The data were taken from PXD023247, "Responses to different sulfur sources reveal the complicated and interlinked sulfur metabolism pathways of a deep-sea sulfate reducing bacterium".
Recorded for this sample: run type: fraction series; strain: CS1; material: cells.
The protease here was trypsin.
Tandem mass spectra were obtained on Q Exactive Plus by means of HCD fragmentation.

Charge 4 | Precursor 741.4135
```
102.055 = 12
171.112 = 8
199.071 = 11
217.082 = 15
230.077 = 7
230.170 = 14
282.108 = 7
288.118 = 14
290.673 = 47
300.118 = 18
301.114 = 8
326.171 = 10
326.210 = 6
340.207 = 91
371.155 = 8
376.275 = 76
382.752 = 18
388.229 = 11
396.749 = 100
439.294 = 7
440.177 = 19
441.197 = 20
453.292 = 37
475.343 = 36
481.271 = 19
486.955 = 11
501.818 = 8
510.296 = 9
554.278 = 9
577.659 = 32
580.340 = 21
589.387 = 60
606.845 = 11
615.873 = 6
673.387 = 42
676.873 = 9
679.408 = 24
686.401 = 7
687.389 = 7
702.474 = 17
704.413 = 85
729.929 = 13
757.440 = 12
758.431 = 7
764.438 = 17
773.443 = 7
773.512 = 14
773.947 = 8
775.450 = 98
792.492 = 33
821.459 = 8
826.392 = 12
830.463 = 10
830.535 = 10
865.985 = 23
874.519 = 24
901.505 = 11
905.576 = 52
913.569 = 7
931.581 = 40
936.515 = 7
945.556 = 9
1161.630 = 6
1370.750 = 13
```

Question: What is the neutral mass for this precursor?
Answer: (m/z − 1.00728) × 4 = 2961.625 Da.

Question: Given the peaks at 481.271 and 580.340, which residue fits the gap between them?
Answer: The spacing of 99.069 matches valine (V), whose residue mass is 99.068.

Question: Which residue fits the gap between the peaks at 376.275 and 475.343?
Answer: They sit 99.068 apart, and that matches valine (V) (residue mass 99.068).

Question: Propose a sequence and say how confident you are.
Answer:
- [TMT6plex]-NHVVILPLDDLSNAASEAVAN[Deamidated]NVK[TMT6plex] (90%)
- [TMT6plex]-NHVVILPLDDLSNAASEAVANN[Deamidated]VK[TMT6plex] (5%)
These differ only in where the modification sits.

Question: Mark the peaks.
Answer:
102.055: imm E
171.112: int(AV)
199.071: int(SE-H2O)
217.082: int(SE)
230.077: int(N[Deamidated]N)
230.170: cleaved tag
288.118: int(ASE)
290.673: b3++
301.114: int(AN[Deamidated]N)
326.171: int(PLD)
340.207: b4++
376.275: y1
388.229: y5++
396.749: b5++
441.197: int(PLDD)
453.292: b6++
475.343: y2
481.271: b2
501.818: b7++
554.278: int(PLDDL)
580.340: b3
589.387: y3
615.873: b9++
673.387: b10++
679.408: b4
686.401: y4-H2O
687.389: y4-NH3
704.413: y4
729.929: b11++
758.431: y5-NH3
764.438: b12-H2O++
773.443: b12++
773.947: b12++ M+1
775.450: y5
792.492: b5
821.459: b13-H2O++
830.463: b13++
865.985: b14++
874.519: y6
901.505: b15++
905.576: b6
945.556: y7
1161.630: y9

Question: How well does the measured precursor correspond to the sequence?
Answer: By calculation the m/z is 741.4117, which means an error of +2.4 ppm.